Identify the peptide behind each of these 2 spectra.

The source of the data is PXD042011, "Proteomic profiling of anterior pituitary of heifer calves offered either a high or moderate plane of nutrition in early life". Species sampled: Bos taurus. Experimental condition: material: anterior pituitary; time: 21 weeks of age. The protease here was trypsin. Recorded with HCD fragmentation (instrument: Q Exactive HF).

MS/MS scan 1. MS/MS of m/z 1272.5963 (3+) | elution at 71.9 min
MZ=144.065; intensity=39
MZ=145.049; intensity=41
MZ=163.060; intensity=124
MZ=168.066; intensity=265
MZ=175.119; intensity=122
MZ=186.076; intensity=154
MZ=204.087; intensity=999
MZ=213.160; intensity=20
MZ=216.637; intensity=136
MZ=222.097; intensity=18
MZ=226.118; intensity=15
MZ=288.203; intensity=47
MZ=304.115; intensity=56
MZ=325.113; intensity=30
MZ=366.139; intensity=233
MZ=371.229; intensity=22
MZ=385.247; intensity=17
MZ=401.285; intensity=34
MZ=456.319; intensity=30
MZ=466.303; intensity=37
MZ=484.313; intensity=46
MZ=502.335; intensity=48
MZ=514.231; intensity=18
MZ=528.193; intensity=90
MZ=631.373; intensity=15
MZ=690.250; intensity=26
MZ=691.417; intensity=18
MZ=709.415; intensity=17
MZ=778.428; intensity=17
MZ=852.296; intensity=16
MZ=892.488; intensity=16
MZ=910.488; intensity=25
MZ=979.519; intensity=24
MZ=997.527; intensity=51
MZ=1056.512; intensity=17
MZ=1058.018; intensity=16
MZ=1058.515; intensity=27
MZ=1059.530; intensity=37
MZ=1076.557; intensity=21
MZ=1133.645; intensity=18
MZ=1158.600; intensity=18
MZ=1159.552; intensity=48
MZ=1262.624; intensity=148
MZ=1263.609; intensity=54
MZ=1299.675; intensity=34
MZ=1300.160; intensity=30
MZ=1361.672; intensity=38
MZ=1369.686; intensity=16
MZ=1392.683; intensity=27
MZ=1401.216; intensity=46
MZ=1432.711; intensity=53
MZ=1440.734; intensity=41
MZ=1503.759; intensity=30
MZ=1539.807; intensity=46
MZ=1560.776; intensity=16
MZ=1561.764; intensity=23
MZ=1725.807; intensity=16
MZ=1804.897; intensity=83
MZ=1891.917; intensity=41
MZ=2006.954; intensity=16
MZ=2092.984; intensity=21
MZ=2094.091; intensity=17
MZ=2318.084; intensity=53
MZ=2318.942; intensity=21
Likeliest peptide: LVLGTPQSNSPFGAAVGEQN[Glycan:HexNAc2Hex5]ETLIR via the M+1 peak - probable, 90%
Backbone bonds with an ion: 13 of 24; Neutral mass: 3814.767 Da (M+1 peak); Stretches of unproven order: L1-V2, L3-T5, P6-Q7, S8-N9, P11-A14, G17-N20
Assigned peaks:
204.087	HexNAc
168.066	HexNAc-2H2O
366.139	HexHexNAc
186.076	HexNAc-H2O
175.119	y1
528.193	Hex2HexNAc
997.527	b10
502.335	y4
288.203	y2
1401.216	Y1 2+
1539.807	b16
484.313	b5
1440.734	b15
144.065	HexNAc fragment
1059.530	y9
466.303	b5-H2O
1299.675	Y0 2+
401.285	y3
456.319	a5
1058.515	y20 2+ iso1
910.488	b9
979.519	b10-H2O
371.229	int VLGT
1076.557	b11-H2O
213.160	b2
691.417	b7-H2O
1158.600	y10
709.415	b7
892.488	b9-H2O
1369.686	b14
1058.018	y20 2+
631.373	y5
226.118	int PQ

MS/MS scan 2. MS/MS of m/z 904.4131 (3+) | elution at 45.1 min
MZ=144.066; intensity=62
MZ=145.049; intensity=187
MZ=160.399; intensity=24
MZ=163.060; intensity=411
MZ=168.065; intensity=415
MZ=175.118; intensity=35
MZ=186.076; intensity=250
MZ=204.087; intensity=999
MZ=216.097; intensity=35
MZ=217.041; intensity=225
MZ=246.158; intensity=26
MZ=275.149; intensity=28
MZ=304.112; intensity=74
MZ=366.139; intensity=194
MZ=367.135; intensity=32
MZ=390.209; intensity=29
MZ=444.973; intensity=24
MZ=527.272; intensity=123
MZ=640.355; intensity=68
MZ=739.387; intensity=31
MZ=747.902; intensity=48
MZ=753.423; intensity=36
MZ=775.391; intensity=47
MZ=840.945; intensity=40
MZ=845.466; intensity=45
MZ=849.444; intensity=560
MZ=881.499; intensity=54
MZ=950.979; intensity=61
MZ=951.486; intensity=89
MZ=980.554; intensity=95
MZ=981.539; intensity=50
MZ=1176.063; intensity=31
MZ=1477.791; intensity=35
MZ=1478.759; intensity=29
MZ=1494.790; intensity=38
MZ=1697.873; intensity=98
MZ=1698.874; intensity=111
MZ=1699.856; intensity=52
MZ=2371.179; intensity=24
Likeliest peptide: GN[Glycan:HexNAc2Hex5]ETIVQLIHNTR - probable, 90%
Precursor mass error: -0.2 ppm; Backbone bonds with an ion: 7 of 12; Neutral mass: 2710.217 Da; Stretches of unproven order: G1-I5, N11-T12
Assigned peaks:
204.087	HexNAc
849.444	Y1 2+
168.065	HexNAc-2H2O
186.076	HexNAc-H2O
366.139	HexHexNAc
527.272	y4
1698.874	Y1 iso1
1697.873	Y1
980.554	y8
951.486	Y2 2+ iso1
640.355	y5
144.066	HexNAc fragment
950.979	Y2 2+
881.499	y7
747.902	Y0 2+
1494.790	Y0
753.423	y6
216.097	int NT
175.118	y1
390.209	y3